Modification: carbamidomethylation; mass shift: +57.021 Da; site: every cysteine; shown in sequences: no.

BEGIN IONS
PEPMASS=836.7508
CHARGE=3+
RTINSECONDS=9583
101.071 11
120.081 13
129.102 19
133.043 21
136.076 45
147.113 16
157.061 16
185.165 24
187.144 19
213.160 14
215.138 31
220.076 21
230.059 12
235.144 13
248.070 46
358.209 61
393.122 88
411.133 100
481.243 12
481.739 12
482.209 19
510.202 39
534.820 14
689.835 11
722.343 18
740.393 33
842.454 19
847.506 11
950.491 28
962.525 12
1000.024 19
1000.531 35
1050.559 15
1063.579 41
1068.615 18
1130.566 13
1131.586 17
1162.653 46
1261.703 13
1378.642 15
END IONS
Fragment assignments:
- 120.081: Imm-F
- 129.102: y1-H2O
- 133.043: a1
- 136.076: Imm-Y
- 147.113: y1
- 220.076: a2
- 230.059: b2-H2O
- 248.070: b2
- 358.209: y3
- 393.122: b3-H2O
- 411.133: b3
- 482.209: a4
- 510.202: b4
- 740.393: y7
- 842.454: y16^2+
- 950.491: y18^2+
- 1000.024: y19^2+
- 1000.531: y19^2+ 13C
Peptide: CSYVVTN[+0.9840]GLGINVFKDPVADPNK
Estimated confidence: probable, 90%
PTMs: deamidation on N7 | Elemental formula: C111H174N28O36S | Calculated monoisotopic mass: 2507.2366 Da | Precursor mass error: -2.4 ppm | Matched intensity: 62% | Bond coverage: 8 of 22 | Source protein: Nicotinamide phosphoribosyltransferase (NAMPT, P43490) | Protein positions: 401-423 | Species: Homo sapiens | Precursor neutral mass: 2507.231 Da | Residues whose order the peaks leave open: C1-S2, T6-N7, G8-D16, P17-D20, P21-N22

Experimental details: The origin of the sample is Homo sapiens. The sample: method: Q Exactive, LC-MS/MS. Digestion: trypsin. Method used for fragmentation: HCD.